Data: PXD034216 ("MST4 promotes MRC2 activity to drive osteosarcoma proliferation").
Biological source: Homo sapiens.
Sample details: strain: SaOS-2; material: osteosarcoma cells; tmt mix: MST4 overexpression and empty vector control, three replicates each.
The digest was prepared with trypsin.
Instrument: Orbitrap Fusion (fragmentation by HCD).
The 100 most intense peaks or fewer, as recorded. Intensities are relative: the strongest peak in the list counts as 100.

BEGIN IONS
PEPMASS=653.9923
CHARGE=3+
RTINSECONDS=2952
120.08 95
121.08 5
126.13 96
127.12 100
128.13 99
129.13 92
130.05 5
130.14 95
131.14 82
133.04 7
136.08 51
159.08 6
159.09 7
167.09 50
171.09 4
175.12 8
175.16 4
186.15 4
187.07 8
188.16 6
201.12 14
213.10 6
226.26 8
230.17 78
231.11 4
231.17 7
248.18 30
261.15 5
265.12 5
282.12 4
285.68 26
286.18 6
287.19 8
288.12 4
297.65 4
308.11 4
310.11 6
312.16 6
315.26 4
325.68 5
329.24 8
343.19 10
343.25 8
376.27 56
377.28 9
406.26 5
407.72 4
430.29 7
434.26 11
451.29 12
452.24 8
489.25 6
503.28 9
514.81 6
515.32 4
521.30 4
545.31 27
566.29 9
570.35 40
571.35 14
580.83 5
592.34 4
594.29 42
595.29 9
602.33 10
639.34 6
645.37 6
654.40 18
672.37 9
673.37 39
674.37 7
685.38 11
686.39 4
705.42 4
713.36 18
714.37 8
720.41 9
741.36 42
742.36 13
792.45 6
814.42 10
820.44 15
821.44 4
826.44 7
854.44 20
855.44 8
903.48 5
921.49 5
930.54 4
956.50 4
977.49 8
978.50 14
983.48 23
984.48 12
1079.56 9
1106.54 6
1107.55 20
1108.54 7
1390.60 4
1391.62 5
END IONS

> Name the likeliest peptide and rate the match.
(tmt)-GFC(cam)FLEYEDH(cam)K(tmt)
Confidence: good, 90%
Lower-ranked matches: none in contention

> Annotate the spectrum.
  376.27 y1
  570.35 y2
  285.68 y2(2+)
  685.38 y3
  343.19 y3(2+)
  814.42 y4
  407.72 y4(2+)
  977.49 y5
  489.25 y5(2+)
  287.19 b1
  434.26 b2
  594.29 b3
  741.36 b4
  854.44 b5
  983.48 b6
  406.26 a2
  566.29 a3
  713.36 a4
  826.44 a5
  282.12 internal-DH(cam)-CO
  308.11 internal-FC(cam)
  310.11 internal-DH(cam)
  120.08 F immonium
  133.04 C(cam) immonium
  136.08 Y immonium
  230.17 cleaved tag
  126.13 reporter ion
  127.12 reporter ion
  128.13 reporter ion
  129.13 reporter ion
  130.14 reporter ion
  131.14 reporter ion
  121.08 F immonium 13C
  231.17 cleaved tag 13C
  286.18 y2(2+) 13C
  377.28 y1 13C
  571.35 y2 13C
  595.29 b3 13C
  686.39 y3 13C
  714.37 a4 13C
  742.36 b4 13C
  855.44 b5 13C
  984.48 b6 13C

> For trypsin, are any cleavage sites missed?
None.

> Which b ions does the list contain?
b1, b2, b3, b4, b5 and b6.